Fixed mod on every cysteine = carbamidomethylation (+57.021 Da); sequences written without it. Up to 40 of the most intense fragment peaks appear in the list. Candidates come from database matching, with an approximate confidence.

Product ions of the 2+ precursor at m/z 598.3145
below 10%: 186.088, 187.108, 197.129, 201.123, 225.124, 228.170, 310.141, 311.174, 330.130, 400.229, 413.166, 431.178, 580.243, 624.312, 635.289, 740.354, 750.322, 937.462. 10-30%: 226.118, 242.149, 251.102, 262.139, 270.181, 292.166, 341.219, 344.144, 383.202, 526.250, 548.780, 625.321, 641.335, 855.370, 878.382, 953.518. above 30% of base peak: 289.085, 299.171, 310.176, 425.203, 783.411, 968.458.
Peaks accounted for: {"425.203": "y3", "968.458": "y8", "526.250": "y4", "262.139": "y2", "855.370": "y7", "344.144": "internal-LDD", "625.321": "y5", "548.780": "y9^2", "431.178": "internal-DDVT", "228.170": "b2", "330.130": "internal-DDV"}
Ranking: {"VKLDDVTYDK": 0.99}
PTMs: none
Precursor mass error: +1.0 ppm
Share of listed intensity explained: 30%
Cleavages seen: 7 of 9
Taxon: Leishmania mexicana

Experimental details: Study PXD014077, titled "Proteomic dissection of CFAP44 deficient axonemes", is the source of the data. The biological source of the sample is Leishmania mexicana MHOM/GT/2001/U1103. Sample conditions: strain: MHOM/GT/2001/U1103 Cas9 T7; material: flagellar skeletons (axonemes) of promastigotes; genotype: parental (Cas9 T7); extract: detergent- and salt-insoluble flagellar skeleton fraction. Cleavage enzyme: trypsin. Spectra were recorded on Q Exactive using HCD fragmentation.